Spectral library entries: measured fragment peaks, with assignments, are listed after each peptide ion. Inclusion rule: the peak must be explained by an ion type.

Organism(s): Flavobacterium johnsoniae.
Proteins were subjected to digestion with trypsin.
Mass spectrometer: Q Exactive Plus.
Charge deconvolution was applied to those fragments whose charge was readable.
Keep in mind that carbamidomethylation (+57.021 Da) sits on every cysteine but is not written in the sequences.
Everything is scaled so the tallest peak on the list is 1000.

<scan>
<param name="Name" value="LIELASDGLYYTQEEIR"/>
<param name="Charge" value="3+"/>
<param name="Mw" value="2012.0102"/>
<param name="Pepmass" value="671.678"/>
<masses>175.118 199.180 215.138 227.175 230.113 243.133 288.202 314.172 328.671 356.217 379.686 417.245 461.221 469.736 540.340 546.288 657.323 674.345 775.394 781.405 799.422 920.447 938.454 1083.502 1084.491 1101.518 1271.630</masses>
<heights>160 471 82 249 72 86 167 52 66 131 34 106 30 31 40 328 94 398 1000 38 122 144 917 67 62 715 78</heights>
<label>"y1" "a2" "internal IE-CO" "b2" "internal TQ" "internal IE" "y2" "internal ELA" "y5-H2O++" "b3" "y6-NH3++" "y3" "y7-NH3++" "y7++" "b5" "y4" "y5-NH3" "y5" "y6" "b8-H2O" "b8" "y7-H2O" "y7" "y8-H2O" "y8-NH3" "y8" "y10"</label>
</scan>
Confidence: almost certain, 99%

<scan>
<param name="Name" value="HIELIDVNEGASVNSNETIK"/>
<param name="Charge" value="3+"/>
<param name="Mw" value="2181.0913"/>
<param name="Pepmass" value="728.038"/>
<masses>187.143 215.138 244.092 251.150 361.244 458.188 493.273 532.271 606.355 721.386 802.448 805.404 820.452 904.484 991.501 1063.544 1119.548</masses>
<heights>597 398 157 195 105 88 354 210 161 1000 136 794 476 140 325 131 409</heights>
<label>"internal TI-CO" "internal TI" "internal NE" "b2" "y3" "internal DVNE" "b4" "b9++" "b5" "b6" "b7-H2O" "y7" "b7" "y8" "y9" "b9" "y11"</label>
</scan>
Confidence: almost certain, 99%

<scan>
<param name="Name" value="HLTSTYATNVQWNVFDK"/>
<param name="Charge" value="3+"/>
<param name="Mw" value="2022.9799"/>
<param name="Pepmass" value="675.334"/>
<masses>147.113 159.092 186.124 198.088 214.119 216.098 223.156 228.134 244.129 251.151 262.140 301.130 315.168 343.170 352.199 387.693 400.199 409.209 439.229 459.729 508.280 522.269 540.278 605.294 622.321 685.332 703.343 756.367 774.378 791.376 808.400 857.417 875.427 918.448 919.436 936.456 971.459 989.472 1035.525 1070.526 1088.538 1149.563 1216.588</masses>
<heights>164 336 175 44 70 173 257 68 42 427 259 154 62 48 65 66 61 538 40 42 166 260 310 46 400 294 608 113 516 53 1000 524 255 82 450 689 266 402 280 70 245 196 135</heights>
<label>"y1" "immonium W" "internal NV-CO" "internal TN-H2O" "internal NV" "internal TN" "a2" "internal VQ" "y2-H2O" "b2" "y2" "internal WN" "internal TNV" "b6-H2O++" "b3" "b7++" "internal WNV" "y3" "b4" "y7-H2O++" "y4" "b5-H2O" "b5" "y5-NH3" "y5" "b6-H2O" "b6" "b7-H2O" "b7" "y6-NH3" "y6" "b8-H2O" "b8" "y7-H2O" "y7-NH3" "y7" "b9-H2O" "b9" "y8" "b10-H2O" "b10" "y9" "b11"</label>
</scan>
Confidence: almost certain, 99%